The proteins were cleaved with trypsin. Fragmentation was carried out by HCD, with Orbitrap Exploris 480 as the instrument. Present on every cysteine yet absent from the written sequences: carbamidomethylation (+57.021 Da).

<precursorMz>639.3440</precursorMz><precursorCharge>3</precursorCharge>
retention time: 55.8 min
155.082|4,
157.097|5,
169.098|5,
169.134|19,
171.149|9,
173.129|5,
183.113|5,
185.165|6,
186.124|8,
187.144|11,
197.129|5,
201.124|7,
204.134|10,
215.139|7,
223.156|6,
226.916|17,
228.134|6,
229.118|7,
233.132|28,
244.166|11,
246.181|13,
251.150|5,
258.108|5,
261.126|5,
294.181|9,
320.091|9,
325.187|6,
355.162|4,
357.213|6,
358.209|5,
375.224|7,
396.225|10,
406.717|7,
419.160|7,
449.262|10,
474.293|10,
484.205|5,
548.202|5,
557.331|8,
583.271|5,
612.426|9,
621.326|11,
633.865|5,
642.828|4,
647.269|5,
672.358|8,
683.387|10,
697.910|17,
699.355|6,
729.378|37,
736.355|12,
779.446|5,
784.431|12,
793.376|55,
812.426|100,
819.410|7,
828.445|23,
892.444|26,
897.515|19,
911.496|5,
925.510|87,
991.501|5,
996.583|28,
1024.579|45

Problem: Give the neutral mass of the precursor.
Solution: Evaluating 3 × (m/z − 1.00728) gives 1915.010 Da.

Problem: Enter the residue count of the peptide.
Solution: 17 amino acid residues.

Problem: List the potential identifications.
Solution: LNVRAEELVVGDM[Oxidation]VEVK
Chance of being right: 99%

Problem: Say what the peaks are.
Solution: 246.181: y2, 375.224: y3, 474.293: y4, 621.326: y5, 736.355: y6, 793.376: y7, 892.444: y8, 228.134: b2, 683.387: b6, 812.426: b7, 406.717: b7 2+, 925.510: b8, 1024.579: b9, 357.213: y3-H2O, 557.331: y5-CH4SO, 672.358: y6-CH4SO, 729.378: y7-CH4SO, 828.445: y8-CH4SO, 784.431: a7, 897.515: a8, 996.583: a9, 157.097: internal-VG, 201.124: internal-VE-CO, 229.118: internal-VE, 320.091: internal-GDM[Oxidation], 419.160: internal-VGDM[Oxidation]